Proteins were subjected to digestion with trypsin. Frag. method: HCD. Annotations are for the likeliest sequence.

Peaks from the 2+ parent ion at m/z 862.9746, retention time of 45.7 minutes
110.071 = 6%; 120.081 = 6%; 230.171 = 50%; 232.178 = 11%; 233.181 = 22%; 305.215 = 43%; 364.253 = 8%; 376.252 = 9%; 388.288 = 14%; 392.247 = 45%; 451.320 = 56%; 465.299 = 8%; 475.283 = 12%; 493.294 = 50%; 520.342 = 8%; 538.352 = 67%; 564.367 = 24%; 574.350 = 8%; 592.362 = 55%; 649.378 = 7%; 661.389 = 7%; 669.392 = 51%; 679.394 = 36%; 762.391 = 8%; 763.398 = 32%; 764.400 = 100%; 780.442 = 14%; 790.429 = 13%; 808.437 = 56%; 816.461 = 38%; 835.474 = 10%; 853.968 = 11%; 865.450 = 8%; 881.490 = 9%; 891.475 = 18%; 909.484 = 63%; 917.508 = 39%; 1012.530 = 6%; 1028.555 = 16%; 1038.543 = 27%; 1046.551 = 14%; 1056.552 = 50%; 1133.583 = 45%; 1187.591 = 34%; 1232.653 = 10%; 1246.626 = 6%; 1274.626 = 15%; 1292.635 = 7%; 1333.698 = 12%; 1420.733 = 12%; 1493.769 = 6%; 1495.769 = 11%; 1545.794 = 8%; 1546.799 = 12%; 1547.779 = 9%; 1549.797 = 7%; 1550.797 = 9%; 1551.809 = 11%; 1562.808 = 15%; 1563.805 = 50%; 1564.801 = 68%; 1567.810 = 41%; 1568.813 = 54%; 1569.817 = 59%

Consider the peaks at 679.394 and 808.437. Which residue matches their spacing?
The observed gap, 129.043, agrees with the residue mass of glutamate (E), 129.043.

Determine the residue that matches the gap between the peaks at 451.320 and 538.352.
The distance between the peaks is 87.032, which fits the residue mass of serine (S), 87.032.

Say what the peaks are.
y(2)+ at 538.352 | b(6)+ at 909.484 | y(1)+ at 451.320 | b(5)+ at 808.437 | b(3)+ at 592.362 | y(3)+ at 669.392 | b(7)+ at 1056.552 | b(2)+ at 493.294 | y(7)+ at 1133.583 | b(1)+ at 392.247 | whole tag at 305.215 | y(5)+ at 917.508 | y(4)+ at 816.461 | b(4)+ at 679.394 | b(8)+ at 1187.591 | b(7)-H2O+ at 1038.543 | a(3)+ at 564.367 | b(6)-H2O+ at 891.475 | a(7)+ at 1028.555 | b(9)+ at 1274.626 | a(5)+ at 780.442 | y(6)+ at 1046.551 | b(5)-H2O+ at 790.429 | y(9)+ at 1333.698 | b(2)-H2O+ at 475.283 | precursor-H2O++ at 853.968 | y(8)+ at 1232.653 | a(6)+ at 881.490 | a(2)+ at 465.299 | a(1)+ at 364.253 | b(3)-H2O+ at 574.350 | y(2)-H2O+ at 520.342 | b(4)-H2O+ at 661.389 | a(9)+ at 1246.626 | F immonium at 120.081

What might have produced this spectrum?
(tmtpro)-STVSETFMSK(tmtpro)
Confidence: 99%

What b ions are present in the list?
b1, b2, b3, b4, b5, b6, b7, b8 and b9.

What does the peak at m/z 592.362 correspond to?
mz=592.362; ion=b(3)+; description=the first 3 residues (STV), charge 1+

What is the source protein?
SLIT-ROBO Rho GTPase-activating protein 2 (SRGAP2, O75044), residues 424 to 433 (other genes whose proteins hold it: 2).